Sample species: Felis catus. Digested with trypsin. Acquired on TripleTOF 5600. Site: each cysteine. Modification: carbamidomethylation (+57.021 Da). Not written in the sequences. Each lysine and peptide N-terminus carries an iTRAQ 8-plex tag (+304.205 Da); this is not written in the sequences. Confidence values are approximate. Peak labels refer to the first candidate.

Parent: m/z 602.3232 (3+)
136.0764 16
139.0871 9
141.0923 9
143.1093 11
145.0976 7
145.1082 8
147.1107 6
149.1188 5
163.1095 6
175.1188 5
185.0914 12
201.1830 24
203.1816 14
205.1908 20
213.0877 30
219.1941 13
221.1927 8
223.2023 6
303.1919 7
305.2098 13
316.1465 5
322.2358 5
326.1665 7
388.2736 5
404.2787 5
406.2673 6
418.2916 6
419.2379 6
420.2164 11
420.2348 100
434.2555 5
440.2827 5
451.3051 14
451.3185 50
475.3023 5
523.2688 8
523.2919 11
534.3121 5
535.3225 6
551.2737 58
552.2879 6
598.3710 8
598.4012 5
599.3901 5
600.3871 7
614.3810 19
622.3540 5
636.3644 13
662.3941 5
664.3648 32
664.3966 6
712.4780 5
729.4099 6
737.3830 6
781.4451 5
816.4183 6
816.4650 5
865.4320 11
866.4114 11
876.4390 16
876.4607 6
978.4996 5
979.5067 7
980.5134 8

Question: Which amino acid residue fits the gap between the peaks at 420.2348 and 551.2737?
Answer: gap=131.0389; residue=methionine (M); residue mass=131.0405

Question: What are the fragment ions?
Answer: 451.3185 = y1, 614.3810 = y2, 729.4099 = y3, 420.2348 = b1, 551.2737 = b2, 664.3648 = b3, 876.4390 = b5, 523.2919 = a2, 636.3644 = a3, 185.0914 = internal PD-CO, 213.0877 = internal PD, 136.0764 = imm Y, 305.2098 = whole tag

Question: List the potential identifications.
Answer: DMIPDLSDYK, probability 0.99

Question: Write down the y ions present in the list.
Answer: y1, y2 and y3.

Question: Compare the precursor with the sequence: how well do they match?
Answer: A theoretical m/z of 602.3252 puts the error at -3.3 ppm.

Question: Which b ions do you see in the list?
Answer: b1, b2, b3 and b5.